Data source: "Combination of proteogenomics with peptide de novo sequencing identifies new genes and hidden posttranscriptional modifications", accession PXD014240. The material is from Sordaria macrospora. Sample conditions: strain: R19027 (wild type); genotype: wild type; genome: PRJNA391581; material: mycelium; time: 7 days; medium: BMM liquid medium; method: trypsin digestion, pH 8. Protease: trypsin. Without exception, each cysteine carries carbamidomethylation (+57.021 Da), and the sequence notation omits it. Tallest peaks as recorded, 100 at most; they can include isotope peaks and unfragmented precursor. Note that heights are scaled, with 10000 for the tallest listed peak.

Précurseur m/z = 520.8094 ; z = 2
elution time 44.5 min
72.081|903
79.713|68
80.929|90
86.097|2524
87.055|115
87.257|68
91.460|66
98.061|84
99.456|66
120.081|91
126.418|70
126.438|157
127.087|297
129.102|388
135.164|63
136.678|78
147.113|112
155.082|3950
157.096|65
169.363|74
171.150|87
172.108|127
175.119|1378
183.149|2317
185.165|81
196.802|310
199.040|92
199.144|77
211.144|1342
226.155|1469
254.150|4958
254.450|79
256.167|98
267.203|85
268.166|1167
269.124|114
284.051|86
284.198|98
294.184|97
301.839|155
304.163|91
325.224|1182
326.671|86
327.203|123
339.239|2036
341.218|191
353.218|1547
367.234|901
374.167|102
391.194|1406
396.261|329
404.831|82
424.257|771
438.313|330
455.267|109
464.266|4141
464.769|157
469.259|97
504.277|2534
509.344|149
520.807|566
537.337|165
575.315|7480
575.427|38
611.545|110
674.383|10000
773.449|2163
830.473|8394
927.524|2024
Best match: LPGVVALSER
Posterior probability: 99%
Modifications: none; Formula: C46H81N13O14; Protein match: Phosphoglycerate kinase (SMACR_03048, A0A8S8ZW14); Location: 408-417; Species: Sordaria macrospora; Neutral mass: 1039.604 Da; Order not fixed by the main ion series: none
Ion assignments: 175.119: y(1)+; 304.163: y(2)+; 391.194: y(3)+; 504.277: y(4)+; 575.315: y(5)+; 674.383: y(6)+; 773.449: y(7)+; 830.473: y(8)+; 927.524: y(9)+; 464.266: y(9)++; 211.144: b(2)+; 268.166: b(3)+; 367.234: b(4)+; 537.337: b(6)+; 374.167: y(3)-NH3+; 183.149: a(2)+; 339.239: a(4)+; 509.344: a(6)+; 520.807: prec++; 127.087: internal PG-CO; 129.102: internal GV-CO; 155.082: internal PG; 157.096: internal GV; 171.150: internal VV-CO; 199.144: internal VV; 254.150: internal PGV; 256.167: internal GVV; 284.198: internal VAL; 327.203: internal GVVA; 353.218: internal PGVV; 424.257: internal PGVVA; 72.081: immonium V; 86.097: immonium L/I; 464.769: y(9)++ M+1